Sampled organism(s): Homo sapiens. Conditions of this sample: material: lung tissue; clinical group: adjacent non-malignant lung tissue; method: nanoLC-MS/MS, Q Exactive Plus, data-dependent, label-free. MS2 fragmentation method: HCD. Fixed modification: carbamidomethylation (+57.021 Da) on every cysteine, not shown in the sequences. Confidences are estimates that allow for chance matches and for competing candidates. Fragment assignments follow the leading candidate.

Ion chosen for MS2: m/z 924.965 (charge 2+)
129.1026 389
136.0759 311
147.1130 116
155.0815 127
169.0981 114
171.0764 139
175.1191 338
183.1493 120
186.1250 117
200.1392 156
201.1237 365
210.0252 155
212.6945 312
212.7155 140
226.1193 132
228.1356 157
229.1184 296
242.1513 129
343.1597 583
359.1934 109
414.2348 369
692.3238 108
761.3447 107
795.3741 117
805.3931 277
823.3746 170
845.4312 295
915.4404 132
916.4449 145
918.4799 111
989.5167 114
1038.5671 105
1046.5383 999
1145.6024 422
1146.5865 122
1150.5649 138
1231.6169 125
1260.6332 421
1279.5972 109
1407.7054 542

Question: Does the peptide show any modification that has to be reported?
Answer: No modification to report.

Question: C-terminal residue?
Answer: It is lysine (K).

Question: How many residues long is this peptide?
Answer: 17 residues.

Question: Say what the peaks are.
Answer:
1046.5383 y10
343.1597 b3
1407.7054 y13
1145.6024 y11
1260.6332 y12
129.1026 y1-H2O
201.1237 a2
229.1184 b2
805.3931 y7
228.1356 internal-VGA
916.4449 parent-NH3²⁺
242.1513 internal-GAL
147.1130 y1
989.5167 y9
918.4799 y8
359.1934 y3-H2O

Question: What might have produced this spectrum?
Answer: LDNVFDVGALLEDAETK (99%)